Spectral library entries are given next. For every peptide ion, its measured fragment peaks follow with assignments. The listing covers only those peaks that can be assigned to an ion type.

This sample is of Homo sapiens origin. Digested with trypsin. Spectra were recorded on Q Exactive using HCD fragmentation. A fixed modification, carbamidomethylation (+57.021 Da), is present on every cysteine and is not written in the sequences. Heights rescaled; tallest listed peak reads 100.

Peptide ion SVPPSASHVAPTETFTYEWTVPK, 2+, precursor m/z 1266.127
- 110.07 | 2 immonium H
- 120.08 | 2 immonium F
- 129.10 | 15 y1-H2O+
- 147.11 | 8 y1+
- 159.09 | 3 immonium W
- 159.11 | 6 a2+
- 187.11 | 2 b2+
- 226.16 | 10 y2-H2O+
- 244.17 | 62 y2+
- 282.14 | 2 PPS internal
- 293.11 | 2 YE internal
- 343.23 | 8 y3+
- 353.18 | 7 PPSA internal
- 440.21 | 3 PPSAS internal
- 444.28 | 3 y4+
- 539.28 | 2 b6+
- 577.27 | 11 PPSASH internal
- 630.36 | 13 y5+
- 735.37 | 3 a8+
- 745.36 | 3 b8-H2O+
- 759.40 | 2 y6+
- 763.37 | 11 b8+
- 796.39 | 3 b16-H2O++
- 834.44 | 8 a9+
- 862.44 | 24 b9+
- 915.47 | 6 b10-H2O+
- 933.48 | 20 b10+
- 942.43 | 2 b18-H2O++
- 951.44 | 10 b18++
- 953.47 | 2 y16++
- 1086.01 | 5 b20-H2O++
- 1164.07 | 6 y21-H2O++
- 1164.56 | 3 y21-NH3++
- 1173.07 | 100 y21++
- 1257.11 | 2 precursor-H2O++
- 1260.62 | 3 b13+
- 1271.62 | 2 y10+
- 1508.74 | 5 b15+
- 1598.77 | 23 y13+
- 1669.81 | 29 y14+
- 1768.87 | 7 y15+
- 1901.89 | 6 b18+
- 1905.93 | 2 y16+
- 1992.96 | 2 y17+
- 2248.10 | 3 y20+
- 2260.09 | 2 a21+
- 2288.08 | 6 b21+
Match confidence: 99%

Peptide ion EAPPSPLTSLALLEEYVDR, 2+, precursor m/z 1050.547
- 173.09 | 1 a2+
- 175.12 | 4 y1+
- 185.09 | 1 PS internal
- 195.11 | 1 PP internal
- 201.09 | 3 b2+
- 264.13 | 2 PPS-H2O internal
- 282.14 | 10 PPS internal
- 290.14 | 1 y2+
- 492.28 | 2 PPSPL internal
- 552.28 | 2 y4+
- 681.32 | 2 y5+
- 809.93 | 1 y14++
- 810.36 | 4 y6+
- 901.98 | 2 y16++
- 923.44 | 4 y7+
- 941.50 | 3 y17-H2O++
- 950.50 | 100 y17++
- 1036.53 | 4 y8+
- 1107.57 | 6 y9+
- 1220.65 | 3 y10+
- 1307.68 | 6 y11+
- 1408.73 | 8 y12+
- 1521.81 | 1 y13+
- 1618.87 | 16 y14+
- 1705.89 | 3 y15+
- 1802.95 | 7 y16+
Match confidence: 99%

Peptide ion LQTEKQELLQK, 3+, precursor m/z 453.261
- 101.07 | 14 immonium Q
- 102.06 | 7 immonium E
- 129.10 | 100 y1-H2O+
- 130.09 | 24 y1-NH3+
- 147.11 | 37 y1+
- 225.12 | 15 b2-NH3+
- 242.15 | 25 b2+
- 257.16 | 13 y2-H2O+
- 258.14 | 22 y2-NH3+
- 275.17 | 13 y2+
- 371.19 | 5 QEL internal
- 388.26 | 14 y3+
- 435.26 | 5 y7-NH3++
- 443.77 | 14 y7++
- 487.25 | 5 QTEK internal
- 499.29 | 7 y8-H2O++
- 501.34 | 12 y4+
- 508.29 | 4 y8++
- 549.81 | 4 y9-H2O++
- 550.31 | 4 y9-NH3++
- 558.82 | 29 y9++
- 612.37 | 7 y5-H2O+
- 613.84 | 17 y10-H2O++
- 614.33 | 36 y10-NH3++
- 622.84 | 7 y10++
- 630.38 | 14 y5+
- 740.43 | 5 y6-H2O+
- 741.41 | 12 y6-NH3+
- 758.44 | 15 y6+
- 840.41 | 6 b7-NH3+
- 857.43 | 3 b7+
- 886.53 | 19 y7+
- 952.51 | 3 b8-H2O+
- 953.50 | 5 b8-NH3+
- 970.52 | 4 b8+
- 1015.58 | 6 y8+
Match confidence: 99%

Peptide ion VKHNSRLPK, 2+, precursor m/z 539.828
- 110.07 | 31 immonium H
- 129.10 | 73 y1-H2O+
- 147.11 | 6 y1+
- 228.17 | 7 b2+
- 244.17 | 18 y2+
- 417.24 | 8 y7-H2O++
- 417.73 | 14 y7-NH3++
- 426.25 | 100 y7++
- 490.29 | 22 y8++
- 530.82 | 5 precursor-H2O++
- 531.32 | 7 precursor-NH3++
- 600.38 | 12 y5+
- 697.40 | 4 y6-NH3+
- 714.42 | 46 y6+
- 722.41 | 4 b6+
- 807.49 | 5 a7+
- 835.48 | 5 b7+
- 851.48 | 69 y7+
Match confidence: 99%

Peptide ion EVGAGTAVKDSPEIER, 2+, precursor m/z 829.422
- 102.06 | 1 a1+
- 175.12 | 27 y1+
- 201.12 | 18 a2+
- 211.11 | 7 b2-H2O+
- 212.10 | 3 AGT-H2O internal
- 228.17 | 1 VK internal
- 229.12 | 5 b2+
- 230.11 | 3 AGT internal
- 268.13 | 7 b3-H2O+
- 286.14 | 9 b3+
- 287.13 | 7 y2-NH3+
- 304.16 | 4 y2+
- 329.18 | 4 a4+
- 339.17 | 5 b4-H2O+
- 357.18 | 4 b4+
- 396.19 | 4 b5-H2O+
- 400.22 | 2 y3-NH3+
- 414.20 | 3 b5+
- 417.24 | 10 y3+
- 487.25 | 7 y8++
- 497.23 | 12 b6-H2O+
- 515.25 | 3 b6+
- 536.78 | 4 y9++
- 558.29 | 2 a7+
- 568.27 | 17 b7-H2O+
- 572.30 | 6 y10++
- 586.28 | 10 b7+
- 613.82 | 1 y11-H2O++
- 622.83 | 8 y11++
- 642.33 | 3 y12-H2O++
- 643.34 | 17 y5+
- 651.34 | 20 y12++
- 667.34 | 8 b8-H2O+
- 685.35 | 6 b8+
- 686.85 | 13 y13++
- 706.36 | 6 y14-H2O++
- 715.37 | 62 y14++
- 730.37 | 58 y6+
- 764.90 | 20 y15++
- 820.42 | 100 precursor-H2O++
- 845.40 | 53 y7+
- 910.46 | 7 b10-H2O+
- 928.47 | 12 b10+
- 955.48 | 1 y8-H2O+
- 956.47 | 1 y8-NH3+
- 973.49 | 81 y8+
- 997.49 | 3 b11-H2O+
- 1015.51 | 5 b11+
- 1072.56 | 50 y9+
- 1143.60 | 38 y10+
- 1241.60 | 3 b13+
- 1244.64 | 16 y11+
- 1301.67 | 33 y12+
- 1372.70 | 4 y13+
- 1429.72 | 21 y14+
- 1483.73 | 3 b15+
Match confidence: 99%